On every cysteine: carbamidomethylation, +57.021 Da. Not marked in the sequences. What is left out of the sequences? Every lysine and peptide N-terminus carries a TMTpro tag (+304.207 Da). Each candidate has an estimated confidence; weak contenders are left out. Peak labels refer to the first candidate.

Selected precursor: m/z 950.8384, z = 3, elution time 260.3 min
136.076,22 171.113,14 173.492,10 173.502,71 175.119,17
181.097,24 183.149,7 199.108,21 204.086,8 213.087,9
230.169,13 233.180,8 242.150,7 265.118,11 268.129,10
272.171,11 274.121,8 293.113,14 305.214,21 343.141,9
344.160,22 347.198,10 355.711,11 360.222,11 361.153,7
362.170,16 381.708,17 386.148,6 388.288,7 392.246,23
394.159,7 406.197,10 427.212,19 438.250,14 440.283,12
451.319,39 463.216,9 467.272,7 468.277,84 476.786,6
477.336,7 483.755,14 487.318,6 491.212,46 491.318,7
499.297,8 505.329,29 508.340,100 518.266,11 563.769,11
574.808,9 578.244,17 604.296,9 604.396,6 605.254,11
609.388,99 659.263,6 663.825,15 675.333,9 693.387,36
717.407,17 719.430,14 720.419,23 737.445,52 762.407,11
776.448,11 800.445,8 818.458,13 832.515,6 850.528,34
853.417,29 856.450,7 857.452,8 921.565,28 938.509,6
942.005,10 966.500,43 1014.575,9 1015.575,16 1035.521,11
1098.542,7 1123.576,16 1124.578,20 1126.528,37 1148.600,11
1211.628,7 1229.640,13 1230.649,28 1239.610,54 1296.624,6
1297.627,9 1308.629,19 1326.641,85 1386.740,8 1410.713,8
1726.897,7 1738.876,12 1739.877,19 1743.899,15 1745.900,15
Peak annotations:
ion	m/z
y1	451.319
y2	508.340
y3	609.388
y4	737.445
y5	850.528
y6	921.565
b1	468.277
b3	693.387
b4	853.417
b5	966.500
b6	1126.528
b7	1239.610
b8	1326.641
y2-NH3	491.318
y4-H2O	719.430
y4-NH3	720.419
y4-H2O 2+	360.222
y5-H2O	832.515
b8-H2O	1308.629
a1	440.283
a5	938.509
a6	1098.542
internal-PT-CO	171.113
internal-PT-H2O	181.097
internal-PT	199.108
internal-LQ	242.150
internal-TY	265.118
internal-CL	274.121
internal-YE	293.113
internal-CLS-H2O	343.141
internal-PTY-H2O	344.160
internal-CLS	361.153
internal-PTY	362.170
internal-PQC	386.148
internal-TYE	394.159
internal-YEL	406.197
internal-PTYE	491.212
internal-PTYEL	604.296
internal-PQCLC	659.263
internal-PTYELA	675.333
imm. Y	136.076
cleaved tag	305.214
Proposed sequence: YPQCLCLSPTYELALQTGK
Match confidence: 0.99
Bonds covered: 13 of 18; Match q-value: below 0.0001; Species: Mus musculus; Measured neutral mass: 2849.493 Da; Order not shown by the fragments: P2-Q3, P9-L13

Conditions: Species: Mus musculus. Proteolytic enzyme: trypsin. Instrument: Orbitrap Fusion, HCD.